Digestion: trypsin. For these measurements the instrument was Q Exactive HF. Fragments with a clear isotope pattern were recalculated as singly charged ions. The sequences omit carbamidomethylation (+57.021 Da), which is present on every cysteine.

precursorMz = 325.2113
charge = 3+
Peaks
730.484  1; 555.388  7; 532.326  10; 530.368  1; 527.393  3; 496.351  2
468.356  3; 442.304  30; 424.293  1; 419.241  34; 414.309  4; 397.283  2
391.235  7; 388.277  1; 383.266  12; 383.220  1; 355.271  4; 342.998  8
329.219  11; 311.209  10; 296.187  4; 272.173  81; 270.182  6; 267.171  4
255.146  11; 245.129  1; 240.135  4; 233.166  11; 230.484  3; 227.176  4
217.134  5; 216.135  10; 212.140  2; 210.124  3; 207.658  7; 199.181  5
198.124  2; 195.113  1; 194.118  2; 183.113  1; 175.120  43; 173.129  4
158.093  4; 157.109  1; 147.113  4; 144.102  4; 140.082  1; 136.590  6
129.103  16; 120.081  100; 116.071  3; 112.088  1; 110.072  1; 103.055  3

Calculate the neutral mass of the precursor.
972.612 Da, obtained as 3 × (m/z − 1.00728).

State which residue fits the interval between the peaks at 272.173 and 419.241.
It works out to 147.068, which fits phenylalanine (F) (residue mass 147.068).

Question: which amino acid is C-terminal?
It is arginine (R).

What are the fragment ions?
112.088 (immonium R-NH3) | 120.081 (immonium F) | 136.590 (y2²⁺) | 157.109 (y1-H2O) | 158.093 (y1-NH3) | 175.120 (y1) | 198.124 (b2-H2O) | 199.181 (internal LI-CO) | 210.124 (y3²⁺) | 216.135 (b2) | 217.134 (internal FP-CO) | 227.176 (internal LI) | 245.129 (internal FP) | 255.146 (y2-NH3) | 272.173 (y2) | 311.209 (b3-H2O) | 329.219 (b3) | 355.271 (internal KLI) | 414.309 (a4) | 419.241 (y3) | 424.293 (b4-H2O) | 442.304 (b4) | 468.356 (internal KLIL) | 527.393 (a5) | 532.326 (y4) | 555.388 (b5)

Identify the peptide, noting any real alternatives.
SKLILFPR
Match confidence: firm, 98%